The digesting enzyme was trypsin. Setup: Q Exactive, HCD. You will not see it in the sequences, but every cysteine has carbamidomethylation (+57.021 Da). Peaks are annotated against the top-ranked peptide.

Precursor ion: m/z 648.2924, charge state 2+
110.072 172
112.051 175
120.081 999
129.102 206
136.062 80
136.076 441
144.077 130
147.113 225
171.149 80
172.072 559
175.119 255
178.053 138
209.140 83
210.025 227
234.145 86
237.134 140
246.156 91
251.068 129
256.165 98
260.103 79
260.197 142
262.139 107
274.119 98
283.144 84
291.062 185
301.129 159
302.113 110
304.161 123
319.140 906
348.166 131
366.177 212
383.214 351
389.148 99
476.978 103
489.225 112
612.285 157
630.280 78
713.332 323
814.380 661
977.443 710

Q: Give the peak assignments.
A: {"imm H": 110.07, "imm F": 120.08, "imm Y": 136.08, "a2": 144.08, "b2": 172.07, "y1": 175.12, "y2": 246.16, "b3-H2O": 301.13, "b3-NH3": 302.11, "b3": 319.14, "y6-H2O^2": 348.17, "y3": 383.21, "y8^2": 489.23, "y5": 612.29, "y6": 713.33, "y7": 814.38, "y8": 977.44}

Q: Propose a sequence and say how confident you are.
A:
* NGFYTTNDHAR (99%)